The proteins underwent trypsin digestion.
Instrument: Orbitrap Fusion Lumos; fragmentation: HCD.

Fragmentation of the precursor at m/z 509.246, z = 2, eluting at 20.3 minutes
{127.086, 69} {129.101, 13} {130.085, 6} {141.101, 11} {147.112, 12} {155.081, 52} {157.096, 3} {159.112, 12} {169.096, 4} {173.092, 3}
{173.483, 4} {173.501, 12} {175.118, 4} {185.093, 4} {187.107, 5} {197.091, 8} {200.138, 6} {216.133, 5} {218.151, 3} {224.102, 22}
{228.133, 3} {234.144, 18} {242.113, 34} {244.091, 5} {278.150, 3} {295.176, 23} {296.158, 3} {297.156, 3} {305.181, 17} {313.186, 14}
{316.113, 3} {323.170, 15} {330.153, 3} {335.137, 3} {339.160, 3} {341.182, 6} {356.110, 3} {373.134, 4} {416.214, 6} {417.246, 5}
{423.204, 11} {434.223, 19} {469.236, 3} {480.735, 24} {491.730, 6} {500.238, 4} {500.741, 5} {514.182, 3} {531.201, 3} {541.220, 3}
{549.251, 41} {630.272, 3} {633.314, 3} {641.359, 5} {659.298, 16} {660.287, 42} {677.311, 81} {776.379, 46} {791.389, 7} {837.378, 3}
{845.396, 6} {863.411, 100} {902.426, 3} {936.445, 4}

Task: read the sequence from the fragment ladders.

The uncharged mass of the precursor at m/z 509.246 (2+) is 1016.477 Da.

y fragments, read from the C-terminus, starting with one water and one proton (19.018):
y1 147.112: +128.094 = K
y2 234.144: +87.032 = S
y3 305.181: +71.037 = A
y4 434.223: +129.042 = E
y5 549.251: +115.028 = D
y6 677.311: +128.060 = Q
y7 776.379: +99.068 = V
y8 863.411: +87.032 = S
Spacing between the final y ion and MH+: 154.07 = a gap consistent with G + P

b series | from N-terminus | start H+ (1.007):
b2 155.081: +154.074 = a gap consistent with G + P
b3 242.113: +87.032 = S
b4 341.182: +99.069 = V
b5 469.236: +128.054 = Q

The steps fix [154.074]SVQDEASK, where a mass stands for residues that they leave open.

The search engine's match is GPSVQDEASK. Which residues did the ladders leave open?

154.074 Da is GP, whose residues add up to 154.074.
The whole peptide comes to 1016.477 Da, against 1016.477 measured.

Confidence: 99%
Labelled peaks:
a2: 127.086
y1-H2O: 129.101
y1-NH3: 130.085
y1: 147.112
b2: 155.081
int. PS-CO: 157.096
int. SV-CO: 159.112
int. SV-H2O: 169.096
int. PS: 185.093
int. SV: 187.107
int. VQ-CO: 200.138
y2-H2O: 216.133
b3-H2O: 224.102
int. VQ: 228.133
y2: 234.144
b3: 242.113
int. QD: 244.091
y3: 305.181
a4: 313.186
int. DEA: 316.113
b4-H2O: 323.170
y6-H2O^2: 330.153
y6^2: 339.160
b4: 341.182
int. QDE: 373.134
y4-H2O: 416.214
y8-H2O^2: 423.204
y4: 434.223
b5: 469.236
y9^2: 480.735
precursor-H2O^2: 500.238
precursor-H2O^2 isotope: 500.741
y5: 549.251
y6-H2O: 659.298
y6-NH3: 660.287
y6: 677.311
y7: 776.379
y8-H2O: 845.396
y8: 863.411